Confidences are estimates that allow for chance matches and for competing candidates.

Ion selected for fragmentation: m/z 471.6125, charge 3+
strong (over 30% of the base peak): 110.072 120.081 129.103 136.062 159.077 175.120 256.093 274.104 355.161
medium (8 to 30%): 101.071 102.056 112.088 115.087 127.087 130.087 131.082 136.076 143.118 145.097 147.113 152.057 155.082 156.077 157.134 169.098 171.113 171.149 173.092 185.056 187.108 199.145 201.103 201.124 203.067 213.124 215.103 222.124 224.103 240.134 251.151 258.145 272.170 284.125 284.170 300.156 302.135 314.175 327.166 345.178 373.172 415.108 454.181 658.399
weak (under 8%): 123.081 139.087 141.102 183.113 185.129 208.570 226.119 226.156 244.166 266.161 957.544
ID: TAVALDAILNQKR (90%)
Calculated monoisotopic mass: 1411.8147 Da; Bond coverage: 4 of 12; Species: Neurospora crassa; Neutral mass: 1411.816 Da; Order taken from the database: T1-A2, V3-L5, D6-I8, L9-K12
Explained peaks: 101.07 [imm Q] | 112.09 [imm R-NH3] | 145.10 [a2] | 155.08 [b2-H2O] | 173.09 [b2] | 175.12 [y1] | 244.17 [a3] | 658.40 [y5] | 957.54 [y8]

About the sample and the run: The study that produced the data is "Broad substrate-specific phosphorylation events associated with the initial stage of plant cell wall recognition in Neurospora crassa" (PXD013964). Source organism: Neurospora crassa. Experimental condition: strain: FGSC 2489; genotype: wild type; medium: Vogel's salts, pre-grown on 2% sucrose; treatment: cellobiose; dose: 0.5%; time: 2 minute; extract: IMAC phosphopeptide enrichment. Proteins were cut into peptides with trypsin. The instrument in this experiment was Q Exactive.